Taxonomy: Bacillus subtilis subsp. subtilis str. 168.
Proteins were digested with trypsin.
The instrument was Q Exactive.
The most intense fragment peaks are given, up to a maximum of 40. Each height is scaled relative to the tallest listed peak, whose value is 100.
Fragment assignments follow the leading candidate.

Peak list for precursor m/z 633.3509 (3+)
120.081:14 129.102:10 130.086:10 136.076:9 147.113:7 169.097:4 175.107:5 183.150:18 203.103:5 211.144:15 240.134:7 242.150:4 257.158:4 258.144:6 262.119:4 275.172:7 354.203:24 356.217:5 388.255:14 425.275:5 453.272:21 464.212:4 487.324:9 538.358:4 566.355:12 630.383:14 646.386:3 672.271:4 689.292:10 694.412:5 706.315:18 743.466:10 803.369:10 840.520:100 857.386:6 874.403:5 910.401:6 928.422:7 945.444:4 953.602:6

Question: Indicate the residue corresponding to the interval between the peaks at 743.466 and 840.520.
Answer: The residue mass of proline (P) is 97.053, which matches the gap of 97.054.

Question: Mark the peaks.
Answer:
y1 +K	147.113
y2 +Q	275.172
y3 +L	388.255
y4 +V	487.324
y5 +E[Methyl]	630.383
y6 +L	743.466
y7 +P	840.520
y8 +L	953.602
b2 +TT	203.103
b4 +NF	464.212
b7 +NAG	706.315
b8 +P	803.369
b9 +A	874.403
b10 +A	945.444
y1-H2O	129.102
y1-NH3	130.086
y2-NH3	258.144
b7-NH3	689.292
b9-NH3	857.386
b10-NH3	928.422
a2	175.107
internal-PA	169.097
internal-LP-CO	183.150
internal-LP	211.144
internal-PAA	240.134
internal-LQ	242.150
internal-NF	262.119
internal-PLE[Methyl]	354.203
internal-LE[Methyl]V	356.217
internal-PLE[Methyl]V	453.272
internal-PLE[Methyl]VL	566.355
internal-PLE[Methyl]VLQ	694.412
F immonium	120.081

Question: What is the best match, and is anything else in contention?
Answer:
  TTNFNAGPAALPLE[Methyl]VLQK, fairly confident, 90%

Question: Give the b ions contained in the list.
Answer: b2, b4, b7, b8, b9 and b10.

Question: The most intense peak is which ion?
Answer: The signal at m/z 840.520 is annotated y7: the last 7 residues (PLEVLQK), charge 1+.

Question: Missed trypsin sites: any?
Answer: It has none.

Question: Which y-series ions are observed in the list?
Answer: y1, y2, y3, y4, y5, y6, y7 and y8.